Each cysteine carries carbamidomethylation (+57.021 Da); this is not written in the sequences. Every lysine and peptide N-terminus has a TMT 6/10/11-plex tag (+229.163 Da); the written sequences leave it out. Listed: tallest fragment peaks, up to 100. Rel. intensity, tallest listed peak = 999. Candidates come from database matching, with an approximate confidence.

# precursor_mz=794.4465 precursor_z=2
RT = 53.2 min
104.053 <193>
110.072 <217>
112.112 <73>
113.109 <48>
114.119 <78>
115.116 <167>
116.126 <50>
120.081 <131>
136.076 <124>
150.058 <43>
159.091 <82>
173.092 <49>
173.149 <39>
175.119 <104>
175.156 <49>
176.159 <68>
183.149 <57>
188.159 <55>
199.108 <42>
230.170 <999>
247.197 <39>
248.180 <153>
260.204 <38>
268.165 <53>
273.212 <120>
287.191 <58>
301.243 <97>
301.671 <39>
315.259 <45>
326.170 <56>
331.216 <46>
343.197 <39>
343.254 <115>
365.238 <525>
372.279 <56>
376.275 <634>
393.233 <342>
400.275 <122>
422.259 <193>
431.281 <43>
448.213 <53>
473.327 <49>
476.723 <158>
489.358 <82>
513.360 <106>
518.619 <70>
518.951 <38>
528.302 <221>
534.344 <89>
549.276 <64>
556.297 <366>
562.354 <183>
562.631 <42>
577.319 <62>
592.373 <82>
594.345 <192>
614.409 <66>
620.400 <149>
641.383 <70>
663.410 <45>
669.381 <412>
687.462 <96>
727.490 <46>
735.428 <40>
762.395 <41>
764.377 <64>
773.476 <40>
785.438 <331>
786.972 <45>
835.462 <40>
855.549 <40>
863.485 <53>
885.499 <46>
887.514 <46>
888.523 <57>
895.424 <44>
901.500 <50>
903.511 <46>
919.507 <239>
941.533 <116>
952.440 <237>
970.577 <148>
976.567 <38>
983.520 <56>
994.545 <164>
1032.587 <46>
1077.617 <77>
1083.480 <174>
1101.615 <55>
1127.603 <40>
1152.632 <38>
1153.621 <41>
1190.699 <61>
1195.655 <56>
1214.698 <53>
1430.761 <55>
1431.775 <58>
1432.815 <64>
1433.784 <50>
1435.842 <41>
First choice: YYLPLDW[Dioxidation]K - 90%
PTMs: dioxidation on W7
Formula: C72[13C]8H116N12[15N]2O19
Bonds covered: 5 of 7
Protein: Amino acid ABC transporter substrate-binding protein (DQK91_12575, A0A6P1ZHA6)
Position in protein: 260-267
Taxon: Oceanidesulfovibrio marinus
Residues the ladder does not order: P4-D6
Labelled peaks: 136.076 immonium Y, 159.091 immonium W, 230.170 cleaved tag, 326.170 int PLD, 365.238 a1, 376.275 y1, 393.233 b1, 528.302 a2, 556.297 b2, 577.319 y2-NH3, 594.345 y2, 641.383 a3, 669.381 b3, 785.438 precursor-H2O++, 901.500 y5-H2O, 919.507 y5, 994.545 b6, 1032.587 y6, 1195.655 y7

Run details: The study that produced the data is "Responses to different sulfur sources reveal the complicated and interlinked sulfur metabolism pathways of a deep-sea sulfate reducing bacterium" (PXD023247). The sample under study is from Oceanidesulfovibrio marinus. Sample conditions: run type: fraction series; strain: CS1; material: cells. The proteins were cleaved with trypsin. Acquisition: HCD on Q Exactive Plus.